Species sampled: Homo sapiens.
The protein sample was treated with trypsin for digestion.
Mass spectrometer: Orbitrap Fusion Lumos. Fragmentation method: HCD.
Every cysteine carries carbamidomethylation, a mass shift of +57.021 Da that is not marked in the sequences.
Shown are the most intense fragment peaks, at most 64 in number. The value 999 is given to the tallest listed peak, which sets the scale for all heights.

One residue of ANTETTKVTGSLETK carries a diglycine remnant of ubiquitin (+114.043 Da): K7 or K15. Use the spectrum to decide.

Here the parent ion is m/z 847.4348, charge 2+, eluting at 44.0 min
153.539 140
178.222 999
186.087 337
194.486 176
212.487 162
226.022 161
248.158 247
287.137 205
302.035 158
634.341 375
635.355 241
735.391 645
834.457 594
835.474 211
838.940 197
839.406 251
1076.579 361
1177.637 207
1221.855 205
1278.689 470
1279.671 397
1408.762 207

The observation of y6 at 634.341, y7 at 735.391 and y8 at 834.457 is consistent with K7 and inconsistent with K15. The answer is K7, corresponding to ANTETTK(gg)VTGSLETK.

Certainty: near certain, 99%
Explained peaks:
- 186.087: b2
- 248.158: y2
- 287.137: b3
- 634.341: y6
- 735.391: y7
- 834.457: y8
- 1076.579: y9
- 1177.637: y10
- 1278.689: y11